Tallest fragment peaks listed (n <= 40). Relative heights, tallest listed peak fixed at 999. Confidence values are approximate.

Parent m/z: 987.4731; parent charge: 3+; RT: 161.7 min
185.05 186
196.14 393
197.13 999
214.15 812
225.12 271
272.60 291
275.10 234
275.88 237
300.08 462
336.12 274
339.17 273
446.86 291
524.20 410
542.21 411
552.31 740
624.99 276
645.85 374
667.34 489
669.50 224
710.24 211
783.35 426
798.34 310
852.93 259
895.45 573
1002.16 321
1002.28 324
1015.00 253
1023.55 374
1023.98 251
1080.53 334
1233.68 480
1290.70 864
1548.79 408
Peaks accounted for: 1290.70 y11, 214.15 a2, 552.31 y4, 895.45 y7, 667.34 y5, 1233.68 y10, 783.35 b7-H2O, 542.21 b5-NH3, 1548.79 y13, 645.85 y11^2+, 1023.55 y8, 1080.53 y18^2+, 336.12 int GDY, 339.17 b3-H2O, 225.12 b2-NH3, 1015.00 y17-H2O^2+, 1023.98 y17^2+
Best candidate: QIDDSLELGDYYEEGPIKLDDYLTR (prob. 0.90)
Modifications: none
Molecular formula: C131H198N30O48
Monoisotopic mass: 2959.3975 Da
Explained intensity: 58%
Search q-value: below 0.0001
From protein: Transcription termination/antitermination protein NusA (nusA, Q8KFT2)
Species: Chlorobaculum tepidum
Observed mass: 2959.397 Da

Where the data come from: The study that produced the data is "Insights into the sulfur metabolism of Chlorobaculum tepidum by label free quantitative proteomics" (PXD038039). The sample derives from Chlorobaculum tepidum TLS. Experimental condition: material: whole cell lysate; time: 40 hours post incubation. The protein sample was treated with trypsin for digestion. MS2 fragmentation method: HCD.